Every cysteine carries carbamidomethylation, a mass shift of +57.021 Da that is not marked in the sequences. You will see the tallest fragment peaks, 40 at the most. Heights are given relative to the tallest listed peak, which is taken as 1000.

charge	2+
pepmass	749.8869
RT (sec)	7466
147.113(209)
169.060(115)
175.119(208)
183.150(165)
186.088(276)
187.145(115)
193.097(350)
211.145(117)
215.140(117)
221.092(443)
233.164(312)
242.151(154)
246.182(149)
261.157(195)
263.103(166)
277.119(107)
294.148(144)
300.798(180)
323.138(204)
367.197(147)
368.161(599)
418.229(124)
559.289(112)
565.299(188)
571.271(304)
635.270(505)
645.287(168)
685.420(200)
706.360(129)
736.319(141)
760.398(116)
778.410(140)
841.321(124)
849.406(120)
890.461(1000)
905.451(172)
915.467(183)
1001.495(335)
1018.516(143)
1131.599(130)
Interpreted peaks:
mz,ion
147.113,y1
246.182,y2
418.229,y4
565.299,y5
890.461,y8
1018.516,y9
1131.599,y10
221.092,b2
368.161,b3
706.360,b6
1001.495,y9-NH3
193.097,a2
233.164,FI-CO internal
242.151,IQ internal
261.157,FI internal
645.287,PT[Formyl]VFGD internal
Best match: GYFIQPT[Formyl]VFGDVK (very likely, 85%)
Modified residues: formylation on T7; Error: +5.9 ppm; Source protein: Aldehyde dehydrogenase, mitochondrial (Aldh2, P11884); Taxon: Rattus norvegicus; Observed mass: 1497.759 Da; Order not fixed by the main ion series: G1-Y2, T7-V8, G10-D11

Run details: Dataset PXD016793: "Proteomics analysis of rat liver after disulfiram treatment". Organism(s): Rattus norvegicus. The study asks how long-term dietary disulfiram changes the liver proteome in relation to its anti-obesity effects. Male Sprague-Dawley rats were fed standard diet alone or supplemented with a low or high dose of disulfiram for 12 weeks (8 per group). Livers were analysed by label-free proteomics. Sample conditions: strain: Sprague-Dawley; material: liver; treatment: none (standard diet alone); dose: 0 mg/kg body weight; medium: standard diet; time: 12 weeks. Proteins were subjected to digestion with trypsin. Setup: Q Exactive, HCD.